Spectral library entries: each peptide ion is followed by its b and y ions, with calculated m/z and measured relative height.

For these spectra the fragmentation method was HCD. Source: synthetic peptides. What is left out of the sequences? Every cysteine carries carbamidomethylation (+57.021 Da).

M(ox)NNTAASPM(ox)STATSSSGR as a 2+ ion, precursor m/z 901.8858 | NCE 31
    MZ 175.119 INT 40 [y1]
    MZ 232.140 INT 50 [y2]
    MZ 262.086 INT 250 [b2]
    MZ 319.172 INT 100 [y3]
    MZ 376.129 INT 190 [b3]
    MZ 406.204 INT 80 [y4]
    MZ 477.176 INT 220 [b4]
    MZ 493.237 INT 140 [y5]
    MZ 548.213 INT 90 [b5]
    MZ 549.248 INT 80 [y11++]
    MZ 592.764 INT 30 [y12++]
    MZ 594.284 INT 160 [y6]
    MZ 619.250 INT 90 [b6]
    MZ 665.321 INT 160 [y7]
    MZ 706.282 INT 60 [b7]
    MZ 766.369 INT 100 [y8]
    MZ 853.401 INT 160 [y9]
    MZ 1000.436 INT 40 [y10]
    MZ 1097.489 INT 999 [y11]
    MZ 1184.521 INT 709 [y12]
    MZ 1255.558 INT 440 [y13]
    MZ 1326.595 INT 330 [y14]
    MZ 1427.643 INT 140 [y15]
    MZ 1541.686 INT 40 [y16]

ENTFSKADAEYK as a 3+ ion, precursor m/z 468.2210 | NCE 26
    MZ 147.113 INT 40 [y1]
    MZ 244.093 INT 50 [b2]
    MZ 255.632 INT 20 [y4++]
    MZ 310.176 INT 220 [y2]
    MZ 348.664 INT 20 [y6++]
    MZ 412.711 INT 140 [y7++]
    MZ 439.219 INT 40 [y3]
    MZ 456.227 INT 999 [y8++]
    MZ 510.256 INT 150 [y4]
    MZ 529.761 INT 509 [y9++]
    MZ 580.285 INT 440 [y10++]
    MZ 625.283 INT 150 [y5]
    MZ 637.307 INT 80 [y11++]
    MZ 696.320 INT 250 [y6]
    MZ 824.415 INT 30 [y7]
    MZ 911.447 INT 50 [y8]

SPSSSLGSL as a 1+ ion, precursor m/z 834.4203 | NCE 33
    MZ 132.102 INT 83 [y1]
    MZ 185.092 INT 999 [b2]
    MZ 219.134 INT 216 [y2]
    MZ 272.124 INT 816 [b3]
    MZ 276.155 INT 250 [y3]
    MZ 359.156 INT 666 [b4]
    MZ 389.239 INT 83 [y4]
    MZ 446.188 INT 666 [b5]
    MZ 476.271 INT 83 [y5]
    MZ 559.272 INT 316 [b6]
    MZ 563.304 INT 50 [y6]
    MZ 616.294 INT 250 [b7]
    MZ 703.326 INT 166 [b8]
    MZ 747.388 INT 216 [y8]

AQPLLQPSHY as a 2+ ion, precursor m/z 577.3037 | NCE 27
    MZ 182.081 INT 10 [y1]
    MZ 200.103 INT 360 [b2]
    MZ 297.156 INT 10 [b3]
    MZ 319.140 INT 40 [y2]
    MZ 406.172 INT 10 [y3]
    MZ 410.240 INT 20 [b4]
    MZ 477.756 INT 999 [y8++]
    MZ 503.225 INT 330 [y4]
    MZ 523.324 INT 20 [b5]
    MZ 631.283 INT 50 [y5]
    MZ 744.367 INT 170 [y6]
    MZ 857.452 INT 60 [y7]
    MZ 954.504 INT 729 [y8]

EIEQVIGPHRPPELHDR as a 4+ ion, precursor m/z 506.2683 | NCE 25
    MZ 175.119 INT 71 [y1]
    MZ 243.134 INT 61 [b2]
    MZ 270.648 INT 41 [y4++]
    MZ 386.204 INT 41 [y9+++]
    MZ 418.555 INT 102 [y10+++]
    MZ 432.222 INT 41 [y7++]
    MZ 437.562 INT 866 [y11+++]
    MZ 475.257 INT 754 [y12+++]
    MZ 502.264 INT 92 [b9++]
    MZ 508.279 INT 805 [y13+++]
    MZ 510.273 INT 51 [y8++]
    MZ 540.289 INT 20 [y4]
    MZ 550.966 INT 530 [y14+++]
    MZ 578.802 INT 31 [y9++]
    MZ 593.980 INT 999 [y15+++]
    MZ 599.304 INT 20 [b5]
    MZ 627.329 INT 173 [y10++]
    MZ 631.674 INT 41 [y16+++]
    MZ 655.839 INT 489 [y11++]
    MZ 712.388 INT 214 [b6]
    MZ 761.916 INT 82 [y13++]
    MZ 863.437 INT 10 [y7]

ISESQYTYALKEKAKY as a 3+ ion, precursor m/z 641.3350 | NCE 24
    MZ 182.081 INT 20 [y1]
    MZ 201.123 INT 160 [b2]
    MZ 310.176 INT 30 [y2]
    MZ 330.166 INT 20 [b3]
    MZ 381.213 INT 10 [y3]
    MZ 509.308 INT 10 [y4]
    MZ 557.319 INT 10 [y9++]
    MZ 607.843 INT 40 [y10++]
    MZ 638.351 INT 10 [y5]
    MZ 689.374 INT 110 [y11++]
    MZ 753.404 INT 80 [y12++]
    MZ 766.446 INT 20 [y6]
    MZ 771.396 INT 30 [b13++]
    MZ 796.920 INT 320 [y13++]
    MZ 861.441 INT 539 [y14++]
    MZ 870.962 INT 20 [b15++]
    MZ 879.530 INT 10 [y7]
    MZ 904.957 INT 999 [y15++]
    MZ 950.567 INT 20 [y8]
    MZ 1113.630 INT 10 [y9]
    MZ 1214.678 INT 20 [y10]

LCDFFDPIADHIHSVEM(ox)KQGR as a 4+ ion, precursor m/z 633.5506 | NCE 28
    MZ 175.119 INT 20 [y1]
    MZ 232.140 INT 20 [y2]
    MZ 274.122 INT 330 [b2]
    MZ 360.199 INT 40 [y3]
    MZ 389.149 INT 180 [b3]
    MZ 432.224 INT 20 [y7++]
    MZ 446.563 INT 20 [y11+++]
    MZ 475.740 INT 30 [y8++]
    MZ 484.905 INT 20 [y12+++]
    MZ 488.294 INT 30 [y4]
    MZ 508.584 INT 20 [y13+++]
    MZ 536.217 INT 50 [b4]
    MZ 546.279 INT 20 [y14+++]
    MZ 578.630 INT 639 [y15+++]
    MZ 616.972 INT 170 [y16+++]
    MZ 635.329 INT 30 [y5]
    MZ 665.995 INT 150 [y17+++]
    MZ 669.341 INT 170 [y11++]
    MZ 683.286 INT 10 [b5]
    MZ 715.018 INT 80 [y18+++]
    MZ 726.854 INT 100 [y12++]
    MZ 753.360 INT 180 [y19+++]
    MZ 762.373 INT 430 [y13++]
    MZ 764.372 INT 70 [y6]
    MZ 798.313 INT 80 [b6]
    MZ 806.704 INT 90 [y20+++]
    MZ 818.915 INT 120 [y14++]
    MZ 863.440 INT 30 [y7]
    MZ 867.441 INT 999 [y15++]
    MZ 895.365 INT 20 [b7]
    MZ 924.955 INT 370 [y16++]
    MZ 950.472 INT 60 [y8]
    MZ 998.489 INT 220 [y17++]
    MZ 1072.023 INT 40 [y18++]
    MZ 1087.531 INT 70 [y9]
    MZ 1337.674 INT 20 [y11]

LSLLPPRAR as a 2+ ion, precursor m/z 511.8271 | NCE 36
    MZ 175.119 INT 330 [y1]
    MZ 201.123 INT 360 [b2]
    MZ 246.156 INT 30 [y2]
    MZ 298.685 INT 609 [y5++]
    MZ 314.207 INT 160 [b3]
    MZ 355.227 INT 170 [y6++]
    MZ 411.769 INT 40 [y7++]
    MZ 455.285 INT 240 [y8++]
    MZ 499.310 INT 130 [y4]
    MZ 596.363 INT 999 [y5]
    MZ 709.447 INT 140 [y6]
    MZ 822.531 INT 40 [y7]
    MZ 909.563 INT 40 [y8]

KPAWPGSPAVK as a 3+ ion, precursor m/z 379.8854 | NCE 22
    MZ 147.113 INT 100 [y1]
    MZ 207.639 INT 430 [y4++]
    MZ 226.155 INT 140 [b2]
    MZ 242.139 INT 150 [b4++]
    MZ 246.181 INT 100 [y2]
    MZ 251.155 INT 80 [y5++]
    MZ 290.666 INT 80 [b5++]
    MZ 297.192 INT 110 [b3]
    MZ 317.218 INT 100 [y3]
    MZ 328.192 INT 769 [y7++]
    MZ 362.692 INT 90 [b7++]
    MZ 414.271 INT 739 [y4]
    MZ 483.271 INT 999 [b4]
    MZ 496.272 INT 80 [b10++]
    MZ 501.303 INT 300 [y5]
    MZ 558.325 INT 589 [y6]
    MZ 637.346 INT 420 [b6]
    MZ 655.377 INT 300 [y7]
    MZ 724.378 INT 120 [b7]

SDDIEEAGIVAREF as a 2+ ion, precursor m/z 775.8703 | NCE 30
    MZ 166.086 INT 130 [y1]
    MZ 203.066 INT 160 [b2]
    MZ 318.093 INT 999 [b3]
    MZ 431.177 INT 190 [b4]
    MZ 451.230 INT 170 [y3]
    MZ 522.267 INT 380 [y4]
    MZ 560.220 INT 80 [b5]
    MZ 621.336 INT 509 [y5]
    MZ 689.262 INT 60 [b6]
    MZ 734.420 INT 170 [y6]
    MZ 760.300 INT 40 [b7]
    MZ 791.441 INT 889 [y7]
    MZ 817.321 INT 60 [b8]
    MZ 862.478 INT 639 [y8]
    MZ 930.405 INT 40 [b9]
    MZ 991.521 INT 519 [y9]
    MZ 1120.563 INT 609 [y10]
    MZ 1233.647 INT 50 [y11]
    MZ 1348.674 INT 50 [y12]